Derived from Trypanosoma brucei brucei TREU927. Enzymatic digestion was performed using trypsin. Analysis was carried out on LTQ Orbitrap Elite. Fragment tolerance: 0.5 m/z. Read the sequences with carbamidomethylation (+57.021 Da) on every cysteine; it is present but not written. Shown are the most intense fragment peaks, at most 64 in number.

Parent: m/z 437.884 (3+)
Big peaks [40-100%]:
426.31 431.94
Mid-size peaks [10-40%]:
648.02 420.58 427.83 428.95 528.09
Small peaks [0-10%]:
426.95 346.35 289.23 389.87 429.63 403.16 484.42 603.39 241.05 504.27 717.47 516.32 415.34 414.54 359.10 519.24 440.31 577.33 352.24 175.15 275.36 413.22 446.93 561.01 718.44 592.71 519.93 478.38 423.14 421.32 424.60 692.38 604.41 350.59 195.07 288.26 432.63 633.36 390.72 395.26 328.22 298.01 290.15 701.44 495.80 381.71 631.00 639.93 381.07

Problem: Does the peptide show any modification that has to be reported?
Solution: No reportable modification.

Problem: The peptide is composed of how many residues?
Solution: It has 11 residues.

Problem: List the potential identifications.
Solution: QESIHNSNNIR - 0.99

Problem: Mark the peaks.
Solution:
175.15 → y1
516.32 → y4
603.39 → y5
717.47 → y6
427.83 → y7^2
484.42 → y8^2
528.09 → y9^2
440.31 → b4-H2O
577.33 → b5-H2O
346.35 → b6-H2O^2 or y9-H2O^3
431.94 → precursor-H2O^3
604.41 → y5 isotope
718.44 → y6 isotope

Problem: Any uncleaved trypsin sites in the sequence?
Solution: Zero missed sites.